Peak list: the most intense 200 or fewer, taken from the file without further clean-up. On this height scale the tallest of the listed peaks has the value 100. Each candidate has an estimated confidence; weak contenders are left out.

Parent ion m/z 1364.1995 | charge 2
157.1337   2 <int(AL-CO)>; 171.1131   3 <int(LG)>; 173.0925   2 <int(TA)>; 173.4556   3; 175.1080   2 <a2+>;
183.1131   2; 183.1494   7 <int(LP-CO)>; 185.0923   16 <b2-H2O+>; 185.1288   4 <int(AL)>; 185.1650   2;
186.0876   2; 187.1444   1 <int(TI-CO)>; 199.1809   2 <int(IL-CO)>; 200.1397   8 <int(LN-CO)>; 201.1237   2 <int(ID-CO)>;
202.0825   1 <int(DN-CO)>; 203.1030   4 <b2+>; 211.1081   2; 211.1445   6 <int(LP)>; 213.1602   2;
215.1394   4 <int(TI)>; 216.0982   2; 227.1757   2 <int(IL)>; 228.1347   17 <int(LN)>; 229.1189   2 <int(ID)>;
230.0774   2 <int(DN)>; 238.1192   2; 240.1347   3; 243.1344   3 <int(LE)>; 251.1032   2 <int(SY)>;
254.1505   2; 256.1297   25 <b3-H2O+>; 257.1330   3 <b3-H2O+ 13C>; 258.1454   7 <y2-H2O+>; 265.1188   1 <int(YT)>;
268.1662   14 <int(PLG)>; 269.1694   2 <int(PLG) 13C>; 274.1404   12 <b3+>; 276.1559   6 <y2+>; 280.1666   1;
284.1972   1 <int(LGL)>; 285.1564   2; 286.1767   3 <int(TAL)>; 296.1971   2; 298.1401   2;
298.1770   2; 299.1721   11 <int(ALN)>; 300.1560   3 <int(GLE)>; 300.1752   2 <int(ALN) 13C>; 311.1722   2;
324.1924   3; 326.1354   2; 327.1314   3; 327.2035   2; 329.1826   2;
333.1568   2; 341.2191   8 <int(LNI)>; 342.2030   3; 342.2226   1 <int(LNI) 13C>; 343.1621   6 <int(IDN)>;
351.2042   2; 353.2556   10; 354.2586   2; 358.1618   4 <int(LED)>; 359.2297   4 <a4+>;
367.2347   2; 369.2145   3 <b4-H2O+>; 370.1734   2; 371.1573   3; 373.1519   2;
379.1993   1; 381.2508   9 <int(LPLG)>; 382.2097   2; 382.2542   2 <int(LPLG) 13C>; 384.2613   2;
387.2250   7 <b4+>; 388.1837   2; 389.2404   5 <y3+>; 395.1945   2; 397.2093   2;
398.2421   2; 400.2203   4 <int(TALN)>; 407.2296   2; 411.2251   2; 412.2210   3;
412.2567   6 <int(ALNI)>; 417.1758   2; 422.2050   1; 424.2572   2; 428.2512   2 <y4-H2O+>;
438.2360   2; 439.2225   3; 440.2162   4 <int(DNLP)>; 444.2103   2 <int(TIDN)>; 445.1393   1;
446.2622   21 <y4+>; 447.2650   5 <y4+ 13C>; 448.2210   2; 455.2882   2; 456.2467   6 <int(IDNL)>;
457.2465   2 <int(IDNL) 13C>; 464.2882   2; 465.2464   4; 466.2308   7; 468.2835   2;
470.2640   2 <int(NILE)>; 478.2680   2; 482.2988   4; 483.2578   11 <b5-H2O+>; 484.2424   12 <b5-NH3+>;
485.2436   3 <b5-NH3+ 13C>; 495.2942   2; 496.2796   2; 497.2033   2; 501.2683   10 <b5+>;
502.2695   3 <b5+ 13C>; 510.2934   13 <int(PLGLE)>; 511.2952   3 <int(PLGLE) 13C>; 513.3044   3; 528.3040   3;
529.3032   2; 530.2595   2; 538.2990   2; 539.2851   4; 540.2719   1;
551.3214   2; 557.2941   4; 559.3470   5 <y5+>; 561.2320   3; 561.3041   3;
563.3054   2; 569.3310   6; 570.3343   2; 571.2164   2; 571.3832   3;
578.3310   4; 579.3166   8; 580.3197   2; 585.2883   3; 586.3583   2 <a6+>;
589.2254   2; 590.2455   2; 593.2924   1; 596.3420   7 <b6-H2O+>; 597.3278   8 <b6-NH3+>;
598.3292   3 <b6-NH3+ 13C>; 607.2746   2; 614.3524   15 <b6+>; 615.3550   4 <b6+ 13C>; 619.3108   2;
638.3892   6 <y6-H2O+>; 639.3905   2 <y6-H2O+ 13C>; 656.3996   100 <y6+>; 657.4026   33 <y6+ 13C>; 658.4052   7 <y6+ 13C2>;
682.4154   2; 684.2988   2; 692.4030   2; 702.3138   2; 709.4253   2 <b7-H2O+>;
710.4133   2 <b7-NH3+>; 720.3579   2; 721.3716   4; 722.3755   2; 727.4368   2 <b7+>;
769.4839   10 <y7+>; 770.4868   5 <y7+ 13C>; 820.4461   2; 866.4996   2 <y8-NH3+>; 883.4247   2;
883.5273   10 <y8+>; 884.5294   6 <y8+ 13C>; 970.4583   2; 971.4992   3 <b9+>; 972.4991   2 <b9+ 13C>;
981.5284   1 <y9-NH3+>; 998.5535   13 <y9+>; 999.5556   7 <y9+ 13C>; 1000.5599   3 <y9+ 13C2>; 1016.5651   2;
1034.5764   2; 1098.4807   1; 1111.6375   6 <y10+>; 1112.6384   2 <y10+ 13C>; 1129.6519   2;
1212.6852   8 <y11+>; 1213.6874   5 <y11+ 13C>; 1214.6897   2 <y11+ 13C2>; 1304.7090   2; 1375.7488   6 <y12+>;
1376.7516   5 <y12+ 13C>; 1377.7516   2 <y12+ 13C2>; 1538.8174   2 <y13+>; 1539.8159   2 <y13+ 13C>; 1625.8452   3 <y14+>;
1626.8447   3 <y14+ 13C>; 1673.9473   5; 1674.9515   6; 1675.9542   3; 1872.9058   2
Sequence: TTALNILEDMSYYTIDNLPLGLEK
Probability: 99%
Lower-ranked matches: none
Formula: C122H195N27O41S | Theoretical neutral mass: 2726.3724 Da | Intensity explained: 72% | Cleavages seen: 20 of 23 | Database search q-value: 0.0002 | Organism: Fusobacterium nucleatum | Order not shown by the fragments: E8-D9, E23-K24

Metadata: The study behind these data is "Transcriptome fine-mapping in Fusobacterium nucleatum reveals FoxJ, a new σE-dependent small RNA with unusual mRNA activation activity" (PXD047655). Species sampled: Fusobacterium nucleatum subsp. nucleatum ATCC 23726. Sample details: strain: ATCC 23726; material: cells; genome: NZ_CP028109.1. The enzyme used for digestion was trypsin. The fragmentation method was HCD, and the measurements were made on Orbitrap Fusion.